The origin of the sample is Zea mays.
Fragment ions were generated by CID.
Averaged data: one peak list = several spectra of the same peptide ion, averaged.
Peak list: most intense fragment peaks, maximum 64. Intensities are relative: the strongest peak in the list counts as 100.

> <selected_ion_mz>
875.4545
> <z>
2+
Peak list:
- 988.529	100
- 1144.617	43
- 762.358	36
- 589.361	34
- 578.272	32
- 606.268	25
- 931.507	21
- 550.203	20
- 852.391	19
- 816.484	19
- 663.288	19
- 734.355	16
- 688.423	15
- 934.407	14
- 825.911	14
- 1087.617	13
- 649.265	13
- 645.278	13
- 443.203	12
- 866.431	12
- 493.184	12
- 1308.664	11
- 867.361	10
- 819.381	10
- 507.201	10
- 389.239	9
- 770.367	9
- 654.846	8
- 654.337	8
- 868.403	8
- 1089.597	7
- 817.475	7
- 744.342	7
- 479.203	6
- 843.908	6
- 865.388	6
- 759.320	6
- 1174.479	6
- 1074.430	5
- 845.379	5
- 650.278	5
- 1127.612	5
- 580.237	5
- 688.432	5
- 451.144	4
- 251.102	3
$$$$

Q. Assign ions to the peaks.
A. 389.239: y3 | 443.203: b4 | 451.144: DDYG internal | 507.201: LDDY internal | 578.272: a5 | 589.361: y5 | 606.268: b5 | 645.278: b6-H2O | 654.337: y12 2+ | 654.846: y12 2+ isotope | 663.288: b6 | 688.432: y6 | 734.355: a7 | 744.342: b7-H2O | 762.358: b7 | 816.484: y7 | 817.475: y7 isotope | 819.381: b8 | 825.911: y15 2+ | 866.431: prec-H2O 2+ | 931.507: y8 | 934.407: b9 | 988.529: y9 | 1087.617: y10 | 1127.612: y11-NH3 | 1144.617: y11

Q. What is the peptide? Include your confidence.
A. VLDDYGVGDQVSLTIR
Chance of being right: 99%
Lower-ranked matches: nothing close

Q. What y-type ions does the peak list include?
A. y3, y5, y6, y7, y8, y9, y10, y11, y12 and y15.

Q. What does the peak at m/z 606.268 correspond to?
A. The peak at m/z 606.268 comes from b5, that is, the first 5 residues (VLDDY), charge 1+.

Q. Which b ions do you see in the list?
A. b4, b5, b6, b7, b8 and b9.

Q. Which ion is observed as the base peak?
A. m/z 988.529 is due to y9, that is, the last 9 residues (GDQVSLTIR), charge 1+.